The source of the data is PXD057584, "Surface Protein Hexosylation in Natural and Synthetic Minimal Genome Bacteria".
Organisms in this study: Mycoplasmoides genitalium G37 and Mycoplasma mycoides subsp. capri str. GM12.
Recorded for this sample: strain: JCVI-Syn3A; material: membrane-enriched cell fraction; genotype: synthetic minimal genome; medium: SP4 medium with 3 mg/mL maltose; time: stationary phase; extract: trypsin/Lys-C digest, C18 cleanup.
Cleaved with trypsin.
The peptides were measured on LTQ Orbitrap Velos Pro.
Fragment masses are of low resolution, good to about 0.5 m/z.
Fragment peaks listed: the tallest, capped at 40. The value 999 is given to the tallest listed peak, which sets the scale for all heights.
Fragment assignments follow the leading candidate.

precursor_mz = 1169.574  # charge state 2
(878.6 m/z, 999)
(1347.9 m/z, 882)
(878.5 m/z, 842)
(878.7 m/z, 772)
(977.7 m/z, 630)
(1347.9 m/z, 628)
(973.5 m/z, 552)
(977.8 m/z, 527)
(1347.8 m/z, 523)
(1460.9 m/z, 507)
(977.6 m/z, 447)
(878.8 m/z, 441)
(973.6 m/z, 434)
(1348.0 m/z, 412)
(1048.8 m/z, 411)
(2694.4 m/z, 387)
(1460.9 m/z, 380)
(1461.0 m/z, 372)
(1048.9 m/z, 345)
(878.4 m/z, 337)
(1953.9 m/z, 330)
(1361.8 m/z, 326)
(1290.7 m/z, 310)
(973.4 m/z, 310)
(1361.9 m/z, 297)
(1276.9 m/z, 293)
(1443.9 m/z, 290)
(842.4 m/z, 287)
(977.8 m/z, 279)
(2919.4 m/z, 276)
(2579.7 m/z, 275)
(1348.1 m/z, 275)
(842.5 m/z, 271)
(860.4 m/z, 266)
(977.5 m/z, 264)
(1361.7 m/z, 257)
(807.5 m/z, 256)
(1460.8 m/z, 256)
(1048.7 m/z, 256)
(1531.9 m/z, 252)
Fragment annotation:
y7	807.5
b8-18	860.4
b8	878.4
y8	878.7
b9-18	973.5
y9	977.7
y10	1048.8
y12	1276.9
b12	1290.7
y13	1347.9
b13	1361.8
y14-17 or b14-17	1443.9
b14	1460.8
y14	1460.9
b15	1531.9
Possible identities:
1. (cam)-SGETEDTTIADLAVAFNTGQIK [outside chance, 30%]
2. anything else [favoured, 70%]
Measured neutral mass: 2337.133 Da